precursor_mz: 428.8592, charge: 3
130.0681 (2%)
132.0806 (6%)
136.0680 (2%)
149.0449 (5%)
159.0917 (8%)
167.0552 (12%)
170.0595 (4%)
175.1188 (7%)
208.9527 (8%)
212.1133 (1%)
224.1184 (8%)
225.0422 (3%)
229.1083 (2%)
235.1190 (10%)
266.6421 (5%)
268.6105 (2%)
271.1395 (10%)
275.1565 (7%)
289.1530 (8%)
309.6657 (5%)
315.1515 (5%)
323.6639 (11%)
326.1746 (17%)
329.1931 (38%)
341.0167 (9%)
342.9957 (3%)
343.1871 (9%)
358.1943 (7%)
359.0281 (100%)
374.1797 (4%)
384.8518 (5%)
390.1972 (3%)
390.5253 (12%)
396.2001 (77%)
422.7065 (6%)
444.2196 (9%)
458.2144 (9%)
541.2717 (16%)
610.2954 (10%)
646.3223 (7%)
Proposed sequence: WRPHS[+79.9663]PDGPR
ID confidence: very strong
Modified residues: phosphorylation on S5 | Chemical formula: C53H78N19O17P | Monoisotopic mass: 1283.5561 Da | Intensity explained: 51% | Bond coverage: 6 of 9 | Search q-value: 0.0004 | Protein match: GRB10-interacting GYF protein 2 (GIGYF2, Q6Y7W6) | Precursor neutral mass: 1283.556 Da | Order not fixed by the main ion series: W1-R2, P3-H4, G8-P9
Assignments: 396.2001 is prec-H3PO4+++, 329.1931 is y3+, 541.2717 is y5+, 323.6639 is b5-H3PO4++, 271.1395 is y5++, 610.2954 is y6-H3PO4+, 235.1190 is internal PH, 343.1871 is b2+, 444.2196 is y4+, 458.2144 is b8-H3PO4++, 289.1530 is b4++, 159.0917 is imm W, 646.3223 is b5-H3PO4+, 175.1188 is y1+, 422.7065 is y8-H3PO4++, 374.1797 is y7-H3PO4++, 212.1133 is b3-NH3++

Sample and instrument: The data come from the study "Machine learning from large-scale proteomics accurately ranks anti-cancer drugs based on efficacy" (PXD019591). Taxon: Homo sapiens. Conditions of this sample: material: cancer cell line. The protein sample was treated with trypsin for digestion. MS used: Q Exactive Plus.